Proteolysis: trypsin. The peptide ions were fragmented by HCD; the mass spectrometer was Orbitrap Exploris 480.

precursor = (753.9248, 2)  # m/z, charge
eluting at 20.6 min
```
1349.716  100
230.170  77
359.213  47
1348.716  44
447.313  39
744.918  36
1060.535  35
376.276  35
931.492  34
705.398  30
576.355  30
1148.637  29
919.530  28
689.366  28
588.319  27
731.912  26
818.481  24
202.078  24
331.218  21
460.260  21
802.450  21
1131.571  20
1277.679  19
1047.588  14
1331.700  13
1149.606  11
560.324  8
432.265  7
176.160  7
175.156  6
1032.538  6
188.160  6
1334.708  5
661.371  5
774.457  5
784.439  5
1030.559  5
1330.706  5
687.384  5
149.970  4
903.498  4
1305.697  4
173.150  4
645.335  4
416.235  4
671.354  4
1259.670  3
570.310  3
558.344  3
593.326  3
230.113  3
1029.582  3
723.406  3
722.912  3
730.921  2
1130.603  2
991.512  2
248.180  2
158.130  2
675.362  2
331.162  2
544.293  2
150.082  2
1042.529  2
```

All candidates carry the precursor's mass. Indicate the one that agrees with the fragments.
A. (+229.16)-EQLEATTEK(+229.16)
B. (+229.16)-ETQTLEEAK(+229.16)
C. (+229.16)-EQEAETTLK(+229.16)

It's B: (+229.16)-ETQTLEEAK(+229.16).

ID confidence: confident
Annotated peaks: [(376.28, "y1"), (447.31, "y2"), (576.36, "y3"), (705.40, "y4"), (818.48, "y5"), (919.53, "y6"), (1047.59, "y7"), (1148.64, "y8"), (359.21, "b1"), (460.26, "b2"), (588.32, "b3"), (689.37, "b4"), (802.45, "b5"), (931.49, "b6"), (1060.54, "b7"), (1131.57, "b8"), (558.34, "y3-H2O"), (687.38, "y4-H2O"), (1029.58, "y7-H2O"), (1030.56, "y7-NH3"), (570.31, "b3-H2O"), (671.35, "b4-H2O"), (784.44, "b5-H2O"), (1042.53, "b7-H2O"), (331.22, "a1"), (432.27, "a2"), (560.32, "a3"), (661.37, "a4"), (774.46, "a5"), (903.50, "a6"), (1032.54, "a7"), (744.92, "parent-H2O^2+"), (230.11, "internal TQ"), (331.16, "internal TQT"), (230.17, "whole tag")]